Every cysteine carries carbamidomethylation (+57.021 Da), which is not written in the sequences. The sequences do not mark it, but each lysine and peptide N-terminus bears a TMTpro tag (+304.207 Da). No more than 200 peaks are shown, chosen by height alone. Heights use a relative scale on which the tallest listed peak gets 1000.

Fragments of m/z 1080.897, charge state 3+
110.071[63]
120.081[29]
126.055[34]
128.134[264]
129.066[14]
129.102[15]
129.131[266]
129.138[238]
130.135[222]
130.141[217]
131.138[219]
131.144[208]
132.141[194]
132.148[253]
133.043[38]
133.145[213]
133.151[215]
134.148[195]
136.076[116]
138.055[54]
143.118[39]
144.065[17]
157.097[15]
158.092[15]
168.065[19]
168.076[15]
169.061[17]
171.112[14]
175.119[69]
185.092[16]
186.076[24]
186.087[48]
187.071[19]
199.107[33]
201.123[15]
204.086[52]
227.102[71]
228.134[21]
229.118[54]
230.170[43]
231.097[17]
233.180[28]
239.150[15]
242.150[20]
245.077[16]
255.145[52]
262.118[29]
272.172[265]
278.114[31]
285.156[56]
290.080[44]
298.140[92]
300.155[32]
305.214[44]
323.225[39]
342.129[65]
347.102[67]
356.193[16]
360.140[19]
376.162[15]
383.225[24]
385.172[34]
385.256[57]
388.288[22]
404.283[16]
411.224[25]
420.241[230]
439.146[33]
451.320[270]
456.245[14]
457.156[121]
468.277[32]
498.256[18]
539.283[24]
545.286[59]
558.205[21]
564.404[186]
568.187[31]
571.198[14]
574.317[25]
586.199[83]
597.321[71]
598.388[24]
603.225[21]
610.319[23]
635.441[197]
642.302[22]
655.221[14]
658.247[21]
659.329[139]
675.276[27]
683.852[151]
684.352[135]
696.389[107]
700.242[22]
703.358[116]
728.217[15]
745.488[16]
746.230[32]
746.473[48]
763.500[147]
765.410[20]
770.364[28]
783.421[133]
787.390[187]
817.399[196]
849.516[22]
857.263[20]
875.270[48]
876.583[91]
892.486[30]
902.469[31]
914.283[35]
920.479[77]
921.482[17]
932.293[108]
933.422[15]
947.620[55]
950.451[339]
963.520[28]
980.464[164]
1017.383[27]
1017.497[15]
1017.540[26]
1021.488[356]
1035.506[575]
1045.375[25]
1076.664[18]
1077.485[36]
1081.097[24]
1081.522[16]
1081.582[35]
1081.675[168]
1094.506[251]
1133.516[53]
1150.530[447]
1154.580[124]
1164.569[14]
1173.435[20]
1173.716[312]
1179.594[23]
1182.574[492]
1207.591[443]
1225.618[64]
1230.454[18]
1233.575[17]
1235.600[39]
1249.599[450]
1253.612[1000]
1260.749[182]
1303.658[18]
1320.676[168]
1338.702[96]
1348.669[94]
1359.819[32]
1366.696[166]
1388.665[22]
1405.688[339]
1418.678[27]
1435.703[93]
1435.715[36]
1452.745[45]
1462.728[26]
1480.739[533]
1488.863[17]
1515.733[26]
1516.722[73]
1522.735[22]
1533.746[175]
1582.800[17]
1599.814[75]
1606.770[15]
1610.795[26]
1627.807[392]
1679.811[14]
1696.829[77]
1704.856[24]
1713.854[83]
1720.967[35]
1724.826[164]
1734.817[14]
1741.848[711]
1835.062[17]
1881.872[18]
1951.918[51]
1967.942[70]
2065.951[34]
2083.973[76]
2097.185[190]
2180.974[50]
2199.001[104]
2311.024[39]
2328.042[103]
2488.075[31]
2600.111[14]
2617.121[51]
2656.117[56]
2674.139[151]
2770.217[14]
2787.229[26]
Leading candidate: DPGENYNLLDSTEEVSPEALQALK (0.99)
Modified residues: only the fixed ones; Chemical formula: C129[13C]14H228N30[15N]4O50; Theoretical neutral mass: 3239.6695 Da; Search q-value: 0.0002; Measured neutral mass: 3239.669 Da; Residues the ladder does not order: P2-G3, T12-E13
Peak assignments: {"1207.591": "b8", "1173.716": "y8", "451.320": "y1", "129.131": "tag reporter", "128.134": "tag reporter", "132.148": "tag reporter", "1094.506": "b7", "129.138": "tag reporter", "420.241": "b1", "130.135": "tag reporter", "131.138": "tag reporter", "130.141": "tag reporter", "133.151": "tag reporter", "133.145": "tag reporter", "131.144": "tag reporter", "635.441": "y3", "817.399": "b5", "134.148": "tag reporter", "132.141": "tag reporter", "564.404": "y2", "1260.749": "y9", "1320.676": "b9", "980.464": "b6", "763.500": "y4", "703.358": "b4", "136.076": "Y immonium", "1435.703": "b10", "298.140": "internal-PEA", "876.583": "y5", "342.129": "internal-TEE-H2O", "947.620": "y6", "746.473": "y4-NH3", "305.214": "tag ion", "1077.485": "b7-NH3", "385.172": "internal-SPEA", "1359.819": "y10", "1418.678": "b10-NH3", "675.276": "internal-PGENYN", "411.224": "internal-PEAL", "574.317": "b3", "539.283": "internal-PEALQ", "1179.594": "a8", "610.319": "internal-PEALQA", "1522.735": "b11", "360.140": "internal-TEE", "1303.658": "b9-NH3", "1881.872": "b14", "1076.664": "y7", "1488.863": "y11", "745.488": "y4-H2O", "1734.817": "b13-H2O", "456.245": "internal-NLLD"}
Likely interfering peptide: YEVSHDFAINFNPEDDECEGIQGVVEAYQNCLPR (4+), giving y1 175.119, y2 272.172, y3 385.256, y4 545.286, b2 597.321, y5 659.329, b3 696.389, b4 783.421, y6 787.390, b5 920.479, y7 950.451, y8 1021.488, b6 1035.506, y9 1150.530, b7 1182.574, y10 1249.599, b8 1253.612, y11 1348.669, b9 1366.696, y12 1405.688, b10 1480.739, y13 1533.746, b11 1627.807, b12 1741.848, b14 1967.942

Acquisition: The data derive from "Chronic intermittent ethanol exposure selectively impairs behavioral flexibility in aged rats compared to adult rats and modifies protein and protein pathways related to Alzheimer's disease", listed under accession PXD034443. The analysed material came from Rattus norvegicus. Conditions of this sample: material: hippocampus; time: aged (70 weeks old at start); tmt mix: ethanol gavage and water gavage rats; fraction: 16. The digest was prepared with trypsin. Acquisition was done on Q Exactive HF.